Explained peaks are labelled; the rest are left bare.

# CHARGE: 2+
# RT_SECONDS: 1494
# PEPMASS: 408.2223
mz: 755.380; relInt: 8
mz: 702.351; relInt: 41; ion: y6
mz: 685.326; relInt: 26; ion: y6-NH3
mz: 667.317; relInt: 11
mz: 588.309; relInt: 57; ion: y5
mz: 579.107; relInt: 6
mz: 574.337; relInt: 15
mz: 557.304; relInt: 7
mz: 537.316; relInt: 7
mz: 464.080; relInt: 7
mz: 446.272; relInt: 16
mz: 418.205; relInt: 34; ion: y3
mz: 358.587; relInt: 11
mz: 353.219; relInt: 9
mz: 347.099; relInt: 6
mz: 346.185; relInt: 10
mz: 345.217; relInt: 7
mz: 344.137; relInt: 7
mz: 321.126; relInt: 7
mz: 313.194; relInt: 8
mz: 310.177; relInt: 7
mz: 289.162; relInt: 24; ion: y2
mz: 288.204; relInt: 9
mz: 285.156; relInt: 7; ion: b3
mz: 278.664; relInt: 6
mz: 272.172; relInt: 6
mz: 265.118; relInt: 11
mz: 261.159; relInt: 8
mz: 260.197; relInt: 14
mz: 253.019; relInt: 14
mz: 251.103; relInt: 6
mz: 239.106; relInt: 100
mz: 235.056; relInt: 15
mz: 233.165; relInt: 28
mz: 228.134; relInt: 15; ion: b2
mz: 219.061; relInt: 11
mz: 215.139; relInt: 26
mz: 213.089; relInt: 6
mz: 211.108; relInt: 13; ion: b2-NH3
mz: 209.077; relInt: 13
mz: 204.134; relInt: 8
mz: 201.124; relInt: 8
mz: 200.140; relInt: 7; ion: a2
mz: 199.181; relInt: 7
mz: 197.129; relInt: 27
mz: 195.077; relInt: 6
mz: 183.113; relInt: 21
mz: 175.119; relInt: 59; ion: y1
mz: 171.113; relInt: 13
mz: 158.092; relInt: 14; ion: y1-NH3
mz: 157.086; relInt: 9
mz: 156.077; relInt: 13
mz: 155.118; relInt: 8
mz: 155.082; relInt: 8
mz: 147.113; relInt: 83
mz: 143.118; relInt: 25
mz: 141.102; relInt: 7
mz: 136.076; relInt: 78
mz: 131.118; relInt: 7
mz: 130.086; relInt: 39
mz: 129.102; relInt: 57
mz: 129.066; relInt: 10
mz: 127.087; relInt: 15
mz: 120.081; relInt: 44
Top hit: LNGLENR
Estimated confidence: firm
Not ruled out: none in contention
PTMs: none | Formula: C33H58N12O12 | Theoretical neutral mass: 814.4297 Da | Share of listed intensity explained: 25% | Cleavages seen: 6 of 6 | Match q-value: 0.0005 | Protein match: Filamin-B (FLNB, O75369) | Position in protein: 949-955 | Protein's organism: Homo sapiens | Precursor neutral mass: 814.430 Da

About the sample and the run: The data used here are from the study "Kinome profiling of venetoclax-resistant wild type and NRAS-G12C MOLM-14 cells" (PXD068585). organism=Homo sapiens. Conditions of this sample: strain: MOLM-14; material: cells; genotype: NRAS G12C; extract: multiplexed kinase inhibitor bead enrichment. Protein cleavage by trypsin. Instrument and fragmentation method: Q Exactive HF, HCD.